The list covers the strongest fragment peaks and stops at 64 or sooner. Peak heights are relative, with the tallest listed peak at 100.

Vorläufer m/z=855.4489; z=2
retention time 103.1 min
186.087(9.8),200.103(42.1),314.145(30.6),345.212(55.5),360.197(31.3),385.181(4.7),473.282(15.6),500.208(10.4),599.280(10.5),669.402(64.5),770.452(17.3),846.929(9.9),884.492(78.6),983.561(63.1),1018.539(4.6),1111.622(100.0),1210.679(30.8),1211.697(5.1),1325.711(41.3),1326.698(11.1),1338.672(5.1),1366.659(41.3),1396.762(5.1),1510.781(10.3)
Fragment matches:
y3 +GQR 360.197
y4 +L 473.282
y6 +PV 669.402
y7 +T 770.452
y8 +N 884.492
y9 +V 983.561
y10 +Q 1111.622
y11 +V 1210.679
y12 +D 1325.711
y13 +A 1396.762
y14 +N 1510.781
b2 +AQ 200.103
b3 +N 314.145
b4 +A 385.181
b5 +D 500.208
b6 +V 599.280
parent-NH3^2 846.929
int NA 186.087
Call: AQNADVQVNTPVLGQR - high
Modifications: none; Calculated monoisotopic mass: 1708.8856 Da; Mass error: -1.4 ppm; Share of listed intensity explained: 82%; Bonds covered: 11 of 15; Organism: Pseudomonas putida; Stretches of unproven order: A1-Q2, P11-V12, G14-R16

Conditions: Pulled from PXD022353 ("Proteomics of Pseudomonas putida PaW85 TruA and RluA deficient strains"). Origin (species): Pseudomonas putida KT2440. Digestion: trypsin. Recorded on LTQ Orbitrap XL.